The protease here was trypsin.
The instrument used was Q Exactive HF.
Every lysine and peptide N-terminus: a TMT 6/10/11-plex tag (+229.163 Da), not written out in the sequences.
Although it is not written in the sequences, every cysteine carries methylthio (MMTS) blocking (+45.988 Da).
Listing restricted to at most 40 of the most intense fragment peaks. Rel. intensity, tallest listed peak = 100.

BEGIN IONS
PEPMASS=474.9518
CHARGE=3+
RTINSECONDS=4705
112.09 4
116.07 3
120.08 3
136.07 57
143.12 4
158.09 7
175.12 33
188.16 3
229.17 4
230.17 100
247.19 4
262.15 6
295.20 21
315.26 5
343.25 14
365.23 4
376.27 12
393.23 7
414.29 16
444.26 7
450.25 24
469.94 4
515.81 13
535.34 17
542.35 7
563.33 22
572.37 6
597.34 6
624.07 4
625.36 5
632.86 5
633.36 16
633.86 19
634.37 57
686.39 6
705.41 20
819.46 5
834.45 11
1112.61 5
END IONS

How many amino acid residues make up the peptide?
9 residues.

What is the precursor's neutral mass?
It comes to 1421.834 Da, via (m/z − 1.00728) × 3.

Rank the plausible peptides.
1. YGLAAEGKR	very high, 99%

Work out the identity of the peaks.
intact tag 230.17; immonium Y 136.07; b_4 634.37; y_1 175.12; b_2 450.25; b_3 563.33; y_3(2+) 295.20; b_5 705.41; a_3 535.34; y_8(2+) 515.81; b_6 834.45; y_1-NH3 158.09; b_1 393.23; y_3-NH3 572.37; a_1 365.23; immonium R-NH3 112.09

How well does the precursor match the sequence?
Calculated m/z 474.9538 implies an error of -4.3 ppm.

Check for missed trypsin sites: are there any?
Cleavage did not occur after K8; the total is 1.